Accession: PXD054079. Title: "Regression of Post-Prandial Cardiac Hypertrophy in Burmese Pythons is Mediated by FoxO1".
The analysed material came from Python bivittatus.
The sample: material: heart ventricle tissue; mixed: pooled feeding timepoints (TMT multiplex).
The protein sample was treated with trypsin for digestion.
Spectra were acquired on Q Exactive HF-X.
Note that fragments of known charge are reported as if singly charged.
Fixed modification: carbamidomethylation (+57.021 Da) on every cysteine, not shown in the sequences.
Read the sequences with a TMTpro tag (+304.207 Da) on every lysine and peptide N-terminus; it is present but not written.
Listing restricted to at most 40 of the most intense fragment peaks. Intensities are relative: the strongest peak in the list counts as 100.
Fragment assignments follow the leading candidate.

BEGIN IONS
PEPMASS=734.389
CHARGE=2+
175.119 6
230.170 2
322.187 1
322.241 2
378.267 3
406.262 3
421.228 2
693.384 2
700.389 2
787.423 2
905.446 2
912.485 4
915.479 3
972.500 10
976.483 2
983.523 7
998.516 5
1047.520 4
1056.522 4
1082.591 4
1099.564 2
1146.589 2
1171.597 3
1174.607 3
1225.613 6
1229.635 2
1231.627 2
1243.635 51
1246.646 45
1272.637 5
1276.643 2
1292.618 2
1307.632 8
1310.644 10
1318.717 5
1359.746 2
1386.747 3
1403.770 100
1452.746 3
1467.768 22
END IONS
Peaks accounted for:
y1 175.119
y2 322.187
y6 700.389
y7 787.423
y8 915.479
b1 406.262
b5 905.446
b6 976.483
b7 1047.520
b8 1146.589
y9-CH4SO 998.516
b6-CH4SO 912.485
b7-CH4SO 983.523
b8-CH4SO 1082.591
a1 378.267
prec 1467.768
Proposed peptide: TM(ox)QSHAAVFR - 90%
Molecular formula: C57[13C]7H103N17[15N]2O18S | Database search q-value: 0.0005 | Protein's organism: Python bivittatus | Precursor neutral mass: 1466.763 Da | Order not shown by the fragments: none